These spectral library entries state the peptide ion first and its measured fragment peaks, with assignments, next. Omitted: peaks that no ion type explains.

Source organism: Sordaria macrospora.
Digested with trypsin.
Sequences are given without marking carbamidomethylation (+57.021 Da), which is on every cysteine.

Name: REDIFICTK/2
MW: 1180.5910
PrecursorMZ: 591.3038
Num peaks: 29
84.045 6 imm(E-H2O)
84.081 54 imm(K-NH3)
86.097 85 imm(L/I)
101.107 5 imm(K)
102.055 6 imm(E)
120.081 20 imm(F)
129.102 88 y1-H2O
130.086 27 y1-NH3
133.043 34 imm(C(cam))
147.113 62 y1
230.150 14 y2-H2O
248.160 51 y2
401.177 38 b3
408.190 52 y3
514.263 37 b4
521.278 12 y4
582.791 16 prec-NH3 2+
633.333 11 a5
644.303 5 b5-NH3
661.329 100 b5
746.420 49 a6
757.387 4 b6-NH3
774.414 90 b6
781.422 10 y6
906.449 19 a7
934.443 47 b7
1007.500 26 a8
1017.480 8 b8-H2O
1035.496 23 b8
P(correct): 0.99

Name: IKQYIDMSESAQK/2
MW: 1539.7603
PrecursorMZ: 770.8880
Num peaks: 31
129.102 100 y1-H2O
130.086 1 y1-NH3
147.113 7 y1
224.175 3 b2-H2O
225.159 2 b2-NH3
242.186 21 b2
257.160 7 y2-H2O
258.145 3 y2-NH3
264.134 3 int(QY-CO)
275.171 5 y2
292.128 5 int(QY)
346.206 3 y3
352.236 2 b3-H2O
370.246 22 b3
433.238 13 y4
533.303 8 b4
562.281 8 y5
618.401 2 a5
641.286 6 y11-H2O 2+
646.393 2 b5
649.315 15 y6
705.838 2 y12-NH3 2+
714.347 12 y12 2+
762.356 2 y7-H2O
780.358 23 y7
895.381 42 y8
1008.462 39 y9
1171.528 57 y10
1281.562 16 y11-H2O
1282.566 21 y11-NH3
1299.571 40 y11
P(correct): 0.99

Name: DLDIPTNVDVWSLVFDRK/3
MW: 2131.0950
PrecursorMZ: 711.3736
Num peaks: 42
159.092 4 imm(W)
171.113 5 int(PT-CO)
181.097 3 int(PT-H2O)
186.124 3 int(NV-CO)
199.108 6 int(PT)
201.123 93 a2
214.119 3 int(NV)
216.098 3 int(TN)
229.118 55 b2
295.139 9 int(PTN-H2O)
303.213 16 y2
313.151 19 int(PTN)
326.137 6 b3-H2O
329.145 3 int(NVD)
344.145 100 b3
412.219 13 int(PTNV)
418.241 3 y3
429.234 5 a4
430.192 3 int(TNVD)
457.226 2 b4
527.246 22 int(PTNVD)
565.310 16 y4
575.319 1 y9 2+
626.315 10 int(PTNVDV)
664.381 13 y5
739.399 8 y12 2+
777.465 9 y6
789.919 9 y13 2+
829.444 7 y14-H2O 2+
829.928 3 y14-NH3 2+
838.443 80 y14 2+
864.493 33 y7
894.981 7 y15 2+
952.496 2 y16 2+
1032.558 2 y8-H2O
1050.572 68 y8
1149.641 26 y9
1264.667 53 y10
1363.735 16 y11
1477.768 15 y12
1578.812 8 y13
1675.875 4 y14
P(correct): 0.99

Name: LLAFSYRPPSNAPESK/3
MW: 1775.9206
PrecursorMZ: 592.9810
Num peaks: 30
129.103 9 y1-H2O
130.086 3 y1-NH3
147.113 7 y1
157.134 2 int(LA-CO)
185.128 2 int(LA)
191.118 12 int(AF-CO)
199.108 3 int(PE-CO)
199.180 100 a2
216.134 8 y2-H2O
219.113 4 int(AF)
227.104 7 int(PE)
227.175 56 b2
234.145 36 y2
298.212 12 b3
306.145 2 int(AFS)
314.133 5 int(PES)
407.205 5 int(SYR)
442.230 3 y4-H2O
460.239 37 y4
531.274 3 y5
554.272 4 int(FSYR)
623.310 7 y11 2+
645.312 2 y6
666.830 32 y12 2+
775.882 71 y14 2+
829.405 2 y8
926.457 33 y9
1332.649 6 y12
1479.726 47 y13
1663.840 13 y15
P(correct): 0.99

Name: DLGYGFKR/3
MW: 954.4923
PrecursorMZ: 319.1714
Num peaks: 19
86.097 41 imm(L/I)
88.040 15 a1
120.081 12 imm(F)
136.076 46 imm(Y)
175.119 25 y1
193.097 91 int(GY-CO)
201.123 97 a2
221.093 13 int(GY)
229.119 3 b2
254.155 7 y4 2+
278.113 2 int(GYG)
286.187 3 y2-NH3
303.215 11 y2
335.688 7 y5 2+
364.197 20 y6 2+
450.283 10 y3
490.277 7 y4-NH3
507.304 100 y4
670.373 3 y5
P(correct): 0.99